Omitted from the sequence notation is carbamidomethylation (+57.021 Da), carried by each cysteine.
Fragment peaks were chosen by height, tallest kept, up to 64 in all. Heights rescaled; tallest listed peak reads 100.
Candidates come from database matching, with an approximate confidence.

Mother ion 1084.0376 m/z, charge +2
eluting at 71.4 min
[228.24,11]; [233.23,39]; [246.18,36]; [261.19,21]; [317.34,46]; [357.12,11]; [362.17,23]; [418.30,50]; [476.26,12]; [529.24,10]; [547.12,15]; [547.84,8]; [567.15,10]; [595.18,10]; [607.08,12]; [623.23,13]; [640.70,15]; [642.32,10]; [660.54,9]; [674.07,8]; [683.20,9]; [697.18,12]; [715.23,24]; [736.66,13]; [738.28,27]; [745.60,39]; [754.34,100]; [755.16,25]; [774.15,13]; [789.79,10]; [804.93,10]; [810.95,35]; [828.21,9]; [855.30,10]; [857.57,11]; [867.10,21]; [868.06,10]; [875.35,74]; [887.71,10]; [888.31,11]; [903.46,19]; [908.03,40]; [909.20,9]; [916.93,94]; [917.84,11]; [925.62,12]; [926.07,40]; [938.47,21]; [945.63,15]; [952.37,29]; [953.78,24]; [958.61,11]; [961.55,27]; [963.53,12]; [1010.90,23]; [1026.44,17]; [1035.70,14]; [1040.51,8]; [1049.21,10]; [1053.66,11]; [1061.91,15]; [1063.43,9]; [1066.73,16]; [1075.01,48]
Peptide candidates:
#1 PYTNFDAERDALNIETAVK (99%)
Molecular formula: C95H147N25O33 | Calculated monoisotopic mass: 2166.0593 Da | Mass error: +0.6 ppm | Explained intensity: 47% | From protein: Annexin A2 (Anxa2, P07356) | Protein positions: 29-47 | Organism: Mus musculus | Precursor neutral mass: 2166.061 Da
Peaks accounted for: 228.24 is y2-H2O, 233.23 is a2, 246.18 is y2, 261.19 is b2, 317.34 is y3, 362.17 is b3, 418.30 is y4, 476.26 is b4, 623.23 is b5, 660.54 is y6, 738.28 is b6, 754.34 is b13++, 810.95 is b14++, 875.35 is b15++, 903.46 is y16++, 926.07 is b16++, 938.47 is b8, 958.61 is y9, 1035.70 is y18++, 1075.01 is p-H2O++

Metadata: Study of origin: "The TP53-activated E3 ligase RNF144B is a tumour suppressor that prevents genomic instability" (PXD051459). The biological source of the sample is Mus musculus. The enzyme used for digestion was trypsin. The instrument in this experiment was Orbitrap Eclipse; ions were fragmented by HCD. Fragment m/z values are accurate only to about 0.5.